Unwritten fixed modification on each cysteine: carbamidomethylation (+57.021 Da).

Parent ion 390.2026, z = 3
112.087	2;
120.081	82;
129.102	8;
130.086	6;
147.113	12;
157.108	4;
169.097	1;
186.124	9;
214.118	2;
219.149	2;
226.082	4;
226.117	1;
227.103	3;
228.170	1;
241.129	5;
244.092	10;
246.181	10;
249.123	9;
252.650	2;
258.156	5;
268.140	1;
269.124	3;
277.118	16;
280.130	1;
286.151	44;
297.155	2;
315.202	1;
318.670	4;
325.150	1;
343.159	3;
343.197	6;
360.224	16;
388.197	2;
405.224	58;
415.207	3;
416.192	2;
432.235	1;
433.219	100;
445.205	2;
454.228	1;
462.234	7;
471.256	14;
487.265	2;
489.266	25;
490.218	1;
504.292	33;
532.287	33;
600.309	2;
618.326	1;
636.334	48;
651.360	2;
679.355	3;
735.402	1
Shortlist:
1. REFVFENVK with an M+1 precursor [0.90]
Mods: none
Formula: C54H82N14O15
Calculated mass: 1166.6084 Da
Share of listed intensity explained: 93%
Protein: Inositol polyphosphate 5-phosphatase OCRL (OCRL, Q01968)
Location: 570-578
Precursor neutral mass: 1167.586 Da (M+1 peak)
Stretches of unproven order: R1-E2
Annotated peaks:
| m/z | ion |
|---|---|
| 112.09 | imm(R-NH3) |
| 120.08 | imm(F) |
| 129.10 | y1-H2O |
| 130.09 | y1-NH3 |
| 147.11 | y1 |
| 186.12 | NV-CO internal |
| 214.12 | NV internal |
| 226.08 | EN-H2O internal |
| 228.17 | y2-H2O |
| 244.09 | EN internal |
| 246.18 | y2 |
| 249.12 | EF-CO internal |
| 258.16 | a2 |
| 268.14 | b2-H2O |
| 269.12 | b2-NH3 |
| 277.12 | EF internal |
| 286.15 | b2 |
| 318.67 | y5 2+ |
| 325.15 | ENV-H2O internal |
| 343.16 | ENV internal |
| 343.20 | y3-NH3 |
| 360.22 | y3 |
| 405.22 | a3 |
| 415.21 | b3-H2O |
| 416.19 | b3-NH3 |
| 433.22 | b3 |
| 471.26 | y4-H2O |
| 489.27 | y4 |
| 504.29 | a4 |
| 532.29 | b4 |
| 618.33 | y5-H2O |
| 636.33 | y5 |
| 651.36 | a5 |
| 679.36 | b5 |
| 735.40 | y6 |

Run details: The origin of the sample is Homo sapiens. The protease here was trypsin. Note that fragmentation was by HCD.